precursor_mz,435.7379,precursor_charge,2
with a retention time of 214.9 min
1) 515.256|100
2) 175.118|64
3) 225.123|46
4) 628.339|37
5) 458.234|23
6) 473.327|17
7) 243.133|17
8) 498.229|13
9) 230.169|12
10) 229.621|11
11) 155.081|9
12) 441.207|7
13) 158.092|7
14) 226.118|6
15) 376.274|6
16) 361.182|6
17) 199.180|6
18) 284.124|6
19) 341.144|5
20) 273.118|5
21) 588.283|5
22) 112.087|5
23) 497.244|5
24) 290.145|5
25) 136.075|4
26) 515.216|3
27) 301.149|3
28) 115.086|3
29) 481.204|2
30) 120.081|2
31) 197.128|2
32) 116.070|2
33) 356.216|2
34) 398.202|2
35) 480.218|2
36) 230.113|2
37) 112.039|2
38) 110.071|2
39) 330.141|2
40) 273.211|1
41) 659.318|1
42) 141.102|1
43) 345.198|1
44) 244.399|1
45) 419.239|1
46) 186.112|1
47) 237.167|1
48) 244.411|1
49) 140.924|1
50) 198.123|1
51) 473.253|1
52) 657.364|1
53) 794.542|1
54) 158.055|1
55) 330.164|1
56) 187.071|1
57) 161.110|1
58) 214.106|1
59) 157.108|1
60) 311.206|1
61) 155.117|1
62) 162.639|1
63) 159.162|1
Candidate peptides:
#1 [Acetyl]-SILGPADR - 99%
Chemical formula: C37H63N11O13 | Monoisotopic mass: 869.4607 Da | Precursor mass error: +0.6 ppm | Bond coverage: 6 of 7 | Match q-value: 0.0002 | From protein: Uncharacterized protein (CHLRE_03g200950v5, A8IXN7) | Protein's organism: Chlamydomonas reinhardtii | Measured neutral mass: 869.461 Da | Stretches of unproven order: S1-I2
Assigned peaks: imm(R-17) (112.087), internal GP (155.081), y1-18 (157.108), y1-17 (158.092), y1 (175.118), internal AD (187.071), b2-18 (225.123), internal GPA (226.118), y4(2+) (229.621), b2 (243.133), y2-17 (273.118), internal PAD (284.124), y2 (290.145), internal GPAD (341.144), b3 (356.216), y3 (361.182), y4-17 (441.207), y4 (458.234), y5-18 (497.244), y5-17 (498.229), y5 (515.256), y6 (628.339)

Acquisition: The sample was obtained from Chlamydomonas reinhardtii. The sample: method: TMT 6-plex, Q Exactive Plus. The protein sample was treated with trypsin for digestion. MS2 fragmentation method: HCD.